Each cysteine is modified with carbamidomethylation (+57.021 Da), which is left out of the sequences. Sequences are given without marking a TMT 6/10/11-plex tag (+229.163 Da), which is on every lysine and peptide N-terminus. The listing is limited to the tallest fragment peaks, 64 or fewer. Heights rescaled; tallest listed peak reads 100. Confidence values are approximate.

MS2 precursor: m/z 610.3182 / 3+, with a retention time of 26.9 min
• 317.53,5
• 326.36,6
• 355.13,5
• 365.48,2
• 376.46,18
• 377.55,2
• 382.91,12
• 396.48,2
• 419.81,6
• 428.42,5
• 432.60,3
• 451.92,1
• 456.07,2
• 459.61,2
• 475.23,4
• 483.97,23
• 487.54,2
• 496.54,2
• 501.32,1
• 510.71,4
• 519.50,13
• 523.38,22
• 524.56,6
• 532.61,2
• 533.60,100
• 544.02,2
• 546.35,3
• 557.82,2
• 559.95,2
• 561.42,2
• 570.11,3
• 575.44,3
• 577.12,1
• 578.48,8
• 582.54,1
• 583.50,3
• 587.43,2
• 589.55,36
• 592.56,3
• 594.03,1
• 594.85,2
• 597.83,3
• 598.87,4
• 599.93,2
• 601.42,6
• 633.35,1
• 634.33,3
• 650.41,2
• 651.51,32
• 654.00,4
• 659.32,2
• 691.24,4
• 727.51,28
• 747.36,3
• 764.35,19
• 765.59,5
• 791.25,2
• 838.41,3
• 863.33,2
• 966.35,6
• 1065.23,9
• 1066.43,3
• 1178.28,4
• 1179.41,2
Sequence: M(ox)SIMM(ox)LPMEQK
Conf.: tentative
Other possibilities: MSIM(ox)M(ox)LPMEQK [doubtful]
Same sequence; the site is what is uncertain.
Peak labels (top candidate): 533.60 = b7^2, 589.55 = b8-H2O^2, 727.51 = b10^2, 764.35 = y4, 376.46 = y1, 382.91 = y4^2, 1065.23 = b7, 428.42 = b5^2, 598.87 = b8^2, 1066.43 = b7 M+1, 747.36 = y4-NH3, 377.55 = y1 M+1

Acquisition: Taxon: Homo sapiens. Conditions of this sample: run type: fraction series; material: hiPSC-derived pancreatic endocrine cells and adult pancreatic islets (mixed in TMT pool); extract: basic pH reversed-phase peptide fraction. Digestion protease: trypsin. The spectra come from Orbitrap Fusion, and fragmentation was by CID. Fragments were measured at unit resolution, so match them within 0.5 m/z.